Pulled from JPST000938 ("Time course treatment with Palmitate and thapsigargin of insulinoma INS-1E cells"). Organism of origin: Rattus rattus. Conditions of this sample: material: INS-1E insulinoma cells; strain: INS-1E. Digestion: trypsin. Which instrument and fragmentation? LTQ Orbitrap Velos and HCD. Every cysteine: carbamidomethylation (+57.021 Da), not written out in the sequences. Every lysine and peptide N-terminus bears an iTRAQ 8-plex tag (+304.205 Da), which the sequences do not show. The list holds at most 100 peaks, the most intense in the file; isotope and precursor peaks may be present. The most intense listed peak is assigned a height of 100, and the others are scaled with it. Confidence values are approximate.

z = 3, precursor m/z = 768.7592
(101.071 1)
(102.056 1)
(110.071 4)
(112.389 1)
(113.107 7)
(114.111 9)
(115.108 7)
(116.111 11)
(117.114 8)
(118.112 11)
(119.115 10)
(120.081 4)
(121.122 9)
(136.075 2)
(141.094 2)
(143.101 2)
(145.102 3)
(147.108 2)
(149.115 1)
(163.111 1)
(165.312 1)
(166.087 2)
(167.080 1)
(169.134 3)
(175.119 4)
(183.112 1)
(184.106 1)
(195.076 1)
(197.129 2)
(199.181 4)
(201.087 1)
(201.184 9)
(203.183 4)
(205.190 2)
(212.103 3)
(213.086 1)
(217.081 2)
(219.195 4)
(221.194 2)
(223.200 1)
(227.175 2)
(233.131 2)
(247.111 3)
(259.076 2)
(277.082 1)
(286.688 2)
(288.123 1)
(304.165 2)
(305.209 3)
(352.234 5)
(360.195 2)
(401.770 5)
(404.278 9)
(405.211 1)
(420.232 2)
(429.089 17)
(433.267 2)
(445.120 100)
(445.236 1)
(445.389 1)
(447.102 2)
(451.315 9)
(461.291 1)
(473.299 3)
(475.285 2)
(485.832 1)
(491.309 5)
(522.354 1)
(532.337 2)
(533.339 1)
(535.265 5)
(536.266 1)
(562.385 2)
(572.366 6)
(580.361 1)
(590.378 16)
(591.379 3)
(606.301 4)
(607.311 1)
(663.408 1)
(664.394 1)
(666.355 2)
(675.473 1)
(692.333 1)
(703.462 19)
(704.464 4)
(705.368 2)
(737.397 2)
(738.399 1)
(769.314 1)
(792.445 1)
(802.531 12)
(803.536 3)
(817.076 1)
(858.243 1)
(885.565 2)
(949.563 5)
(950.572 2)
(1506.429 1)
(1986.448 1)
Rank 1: VSVIVM[Oxidation]LVSEAEM[Oxidation]EK
Certainty: 99%
Also possible: none found
Chemical formula: C86[13C]14H174N22[15N]2O32S2; Precursor mass error: -0.9 ppm; Share of listed intensity explained: 41%; From protein: Tyrosine-protein phosphatase non-receptor type 23 (Ptpn23, O88902); Location: 1145-1159; Measured neutral mass: 2303.256 Da; Residues the ladder does not order: L7-M13
Peaks accounted for:
102.056  imm(E)
113.107  reporter
114.111  reporter
115.108  reporter
116.111  reporter
117.114  reporter
118.112  reporter
119.115  reporter
121.122  reporter
305.209  intact tag
360.195  int IVM[Oxidation]
404.278  b1
451.315  y1
473.299  b2-18
491.309  b2
562.385  a3
572.366  b3-18
580.361  y2
590.378  b3
591.379  b3 M+1
675.473  a4
703.462  b4
704.464  b4 M+1
792.445  y4-64
802.531  b5
803.536  b5 M+1
885.565  b6-64
949.563  b6
950.572  b6 M+1